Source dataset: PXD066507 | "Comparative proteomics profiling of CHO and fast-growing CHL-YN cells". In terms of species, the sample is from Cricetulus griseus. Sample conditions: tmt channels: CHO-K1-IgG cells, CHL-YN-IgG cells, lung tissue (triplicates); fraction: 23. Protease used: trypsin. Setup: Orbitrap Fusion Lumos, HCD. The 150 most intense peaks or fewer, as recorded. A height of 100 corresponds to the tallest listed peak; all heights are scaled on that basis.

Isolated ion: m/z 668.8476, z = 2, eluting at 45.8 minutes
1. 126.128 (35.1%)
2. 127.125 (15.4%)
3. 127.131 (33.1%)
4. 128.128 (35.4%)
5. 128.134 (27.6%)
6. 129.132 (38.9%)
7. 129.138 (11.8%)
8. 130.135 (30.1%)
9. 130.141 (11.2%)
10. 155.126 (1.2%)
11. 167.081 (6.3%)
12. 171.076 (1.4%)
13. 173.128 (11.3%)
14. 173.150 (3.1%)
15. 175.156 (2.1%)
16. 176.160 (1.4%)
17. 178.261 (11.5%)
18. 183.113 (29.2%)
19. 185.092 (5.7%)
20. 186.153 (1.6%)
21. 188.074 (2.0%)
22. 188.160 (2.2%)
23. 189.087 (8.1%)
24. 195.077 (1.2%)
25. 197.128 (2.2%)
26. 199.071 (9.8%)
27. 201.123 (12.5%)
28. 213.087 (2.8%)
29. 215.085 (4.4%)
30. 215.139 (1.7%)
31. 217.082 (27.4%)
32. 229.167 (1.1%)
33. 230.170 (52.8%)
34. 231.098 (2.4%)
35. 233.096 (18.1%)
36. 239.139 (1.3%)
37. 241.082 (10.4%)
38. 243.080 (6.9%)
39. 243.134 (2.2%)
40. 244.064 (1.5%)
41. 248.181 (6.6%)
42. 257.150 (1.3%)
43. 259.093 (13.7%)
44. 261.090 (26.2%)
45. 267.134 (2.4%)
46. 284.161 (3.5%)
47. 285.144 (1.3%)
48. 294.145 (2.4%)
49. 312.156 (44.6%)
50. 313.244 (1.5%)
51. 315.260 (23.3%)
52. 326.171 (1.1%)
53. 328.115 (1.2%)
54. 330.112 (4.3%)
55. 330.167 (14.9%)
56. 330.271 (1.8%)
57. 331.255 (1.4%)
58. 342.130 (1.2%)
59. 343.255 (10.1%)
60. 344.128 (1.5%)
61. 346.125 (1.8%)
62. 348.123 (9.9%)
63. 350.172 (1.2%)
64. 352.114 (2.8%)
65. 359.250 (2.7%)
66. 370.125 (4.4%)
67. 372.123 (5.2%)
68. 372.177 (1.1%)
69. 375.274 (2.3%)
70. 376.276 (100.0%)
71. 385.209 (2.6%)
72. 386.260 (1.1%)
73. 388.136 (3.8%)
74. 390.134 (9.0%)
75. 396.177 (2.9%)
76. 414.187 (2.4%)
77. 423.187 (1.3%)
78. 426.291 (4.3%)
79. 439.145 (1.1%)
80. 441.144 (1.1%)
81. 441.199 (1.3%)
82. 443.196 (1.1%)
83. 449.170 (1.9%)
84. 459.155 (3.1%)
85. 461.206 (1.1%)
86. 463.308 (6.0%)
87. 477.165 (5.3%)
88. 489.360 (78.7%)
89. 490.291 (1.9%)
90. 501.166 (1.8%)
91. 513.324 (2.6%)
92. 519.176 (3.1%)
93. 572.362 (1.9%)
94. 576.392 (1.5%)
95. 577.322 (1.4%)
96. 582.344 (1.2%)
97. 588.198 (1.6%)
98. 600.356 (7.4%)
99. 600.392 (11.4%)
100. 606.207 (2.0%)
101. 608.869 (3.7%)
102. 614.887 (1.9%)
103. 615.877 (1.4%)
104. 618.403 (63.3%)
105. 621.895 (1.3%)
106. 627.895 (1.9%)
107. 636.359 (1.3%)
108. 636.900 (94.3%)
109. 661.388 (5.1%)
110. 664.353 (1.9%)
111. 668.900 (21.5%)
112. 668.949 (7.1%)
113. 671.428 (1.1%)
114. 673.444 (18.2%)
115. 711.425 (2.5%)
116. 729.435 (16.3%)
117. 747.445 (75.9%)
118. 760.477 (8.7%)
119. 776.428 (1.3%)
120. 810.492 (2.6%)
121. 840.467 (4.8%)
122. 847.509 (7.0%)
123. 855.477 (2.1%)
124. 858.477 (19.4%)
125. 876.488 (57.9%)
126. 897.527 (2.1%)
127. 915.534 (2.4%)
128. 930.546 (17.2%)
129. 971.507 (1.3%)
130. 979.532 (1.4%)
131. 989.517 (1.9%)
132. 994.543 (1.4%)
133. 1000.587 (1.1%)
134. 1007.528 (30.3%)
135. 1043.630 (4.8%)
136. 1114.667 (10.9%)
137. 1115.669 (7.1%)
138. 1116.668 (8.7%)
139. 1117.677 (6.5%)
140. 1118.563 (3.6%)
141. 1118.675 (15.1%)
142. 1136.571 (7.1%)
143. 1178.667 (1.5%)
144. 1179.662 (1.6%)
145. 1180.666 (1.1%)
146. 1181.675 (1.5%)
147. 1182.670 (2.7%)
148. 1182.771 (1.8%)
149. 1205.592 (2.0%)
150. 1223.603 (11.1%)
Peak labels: 376.276 y1 | 489.360 y2 | 618.403 y3 | 747.445 y4 | 876.488 y5 | 1007.528 y6 | 1136.571 y7 | 1223.603 y8 | 201.123 b2 | 330.167 b3 | 461.206 b4 | 359.250 y1-NH3 | 600.392 y3-H2O | 729.435 y4-H2O | 858.477 y5-H2O | 989.517 y6-H2O | 1118.563 y7-H2O | 1205.592 y8-H2O | 183.113 b2-H2O | 312.156 b3-H2O | 443.196 b4-H2O | 173.128 a2 | 189.087 int SE-CO | 199.071 int SE-H2O | 215.139 int EL-CO | 217.082 int SE | 231.098 int EE-CO | 233.096 int EM-CO | 241.082 int EE-H2O | 243.080 int EM-H2O | 243.134 int EL | 259.093 int EE | 261.090 int EM | 330.112 int SEM-H2O | 348.123 int SEM | 370.125 int EEE-H2O | 372.123 int EME-H2O | 372.177 int EEL | 388.136 int EEE | 390.134 int EME | 477.165 int SEME | 519.176 int EMEE | 230.170 whole tag | 126.128 reporter | 127.125 reporter | 127.131 reporter | 128.128 reporter | 128.134 reporter | 129.132 reporter | 129.138 reporter | 130.135 reporter | 130.141 reporter
Leading candidate: ISEMEEELK(tmt)
Confidence: 99%
Modified residues: a TMT 6/10/11-plex tag on K9
Calculated monoisotopic mass: 1335.6795 Da
Precursor mass error: +0.9 ppm
Bond coverage: 8 of 8
Precursor neutral mass: 1335.681 Da